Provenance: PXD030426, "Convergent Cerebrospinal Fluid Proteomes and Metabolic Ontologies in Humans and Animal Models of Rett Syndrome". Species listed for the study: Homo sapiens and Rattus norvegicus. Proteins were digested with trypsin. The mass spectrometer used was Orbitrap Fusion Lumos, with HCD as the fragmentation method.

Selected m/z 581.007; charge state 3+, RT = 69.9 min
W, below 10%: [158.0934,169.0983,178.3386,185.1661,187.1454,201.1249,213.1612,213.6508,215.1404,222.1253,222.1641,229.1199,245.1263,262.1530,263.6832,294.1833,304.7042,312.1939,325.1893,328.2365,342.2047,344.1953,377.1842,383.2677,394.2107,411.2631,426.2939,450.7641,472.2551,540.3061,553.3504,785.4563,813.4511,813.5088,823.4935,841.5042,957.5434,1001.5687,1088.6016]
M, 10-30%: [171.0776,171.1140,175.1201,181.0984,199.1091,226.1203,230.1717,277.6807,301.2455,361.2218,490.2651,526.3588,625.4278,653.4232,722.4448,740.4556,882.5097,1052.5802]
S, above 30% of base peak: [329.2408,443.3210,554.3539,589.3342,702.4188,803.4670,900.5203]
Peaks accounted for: 158.0934 is y1-NH3, 171.1140 is int TP-CO, 175.1201 is y1, 181.0984 is int TP-H2O, 185.1661 is int LV-CO, 187.1454 is int TL-CO, 199.1091 is int TP, 201.1249 is int VE-CO, 213.1612 is int LV, 215.1404 is int TL, 226.1203 is int PQ, 229.1199 is int VE, 230.1717 is whole tag, 245.1263 is y2-NH3, 262.1530 is y2, 294.1833 is int PTL-H2O, 301.2455 is a1, 312.1939 is int PTL, 325.1893 is int PQV, 329.2408 is b1, 342.2047 is int LVE, 344.1953 is y3-NH3, 361.2218 is y3, 411.2631 is int PTLV, 426.2939 is b2, 450.7641 is y8^2, 472.2551 is y4-H2O, 490.2651 is y4, 526.3588 is a3, 540.3061 is int PTLVE, 554.3539 is b3, 589.3342 is y5, 625.4278 is a4, 653.4232 is b4, 702.4188 is y6, 722.4448 is b5-H2O, 740.4556 is b5, 785.4563 is y7-H2O, 803.4670 is y7, 813.5088 is a6, 823.4935 is b6-H2O, 841.5042 is b6, 882.5097 is y8-H2O, 900.5203 is y8, 1001.5687 is y9, 1088.6016 is y10
Putative IDs: {"(tmt)-VPQVSTPTLVEVSR": "99%"}
Formula: C74[13C]4H134N19[15N]O24
Theoretical neutral mass: 1739.9984 Da
Explained intensity: 85%
Stretches of unproven order: none